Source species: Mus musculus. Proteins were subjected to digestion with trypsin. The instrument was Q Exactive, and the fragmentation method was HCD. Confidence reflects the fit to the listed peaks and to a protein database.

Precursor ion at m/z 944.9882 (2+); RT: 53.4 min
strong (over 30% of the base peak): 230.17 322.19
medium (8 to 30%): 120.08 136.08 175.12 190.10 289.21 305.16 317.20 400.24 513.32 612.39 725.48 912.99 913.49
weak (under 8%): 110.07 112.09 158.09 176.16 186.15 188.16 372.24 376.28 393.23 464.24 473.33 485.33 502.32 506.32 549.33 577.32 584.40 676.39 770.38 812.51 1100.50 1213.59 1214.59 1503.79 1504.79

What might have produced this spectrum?
[+229.1629]-SM[+15.9949]LVISGGEGYIDFR - high

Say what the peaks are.
175.12: y1
322.19: y2
770.38: y6
1100.50: y10
1213.59: y11
317.20: b1
464.24: b2
577.32: b3
676.39: b4
158.09: y1-NH3
305.16: y2-NH3
400.24: b2-CH4SO
513.32: b3-CH4SO
612.39: b4-CH4SO
725.48: b5-CH4SO
812.51: b6-CH4SO
1503.79: b13-CH4SO
289.21: a1
549.33: a3
912.99: prec-CH4SO 2+
112.09: imm. R-NH3
120.08: imm. F
136.08: imm. Y
230.17: whole tag
913.49: prec-CH4SO 2+ 13C
1214.59: y11 13C
1504.79: b13-CH4SO 13C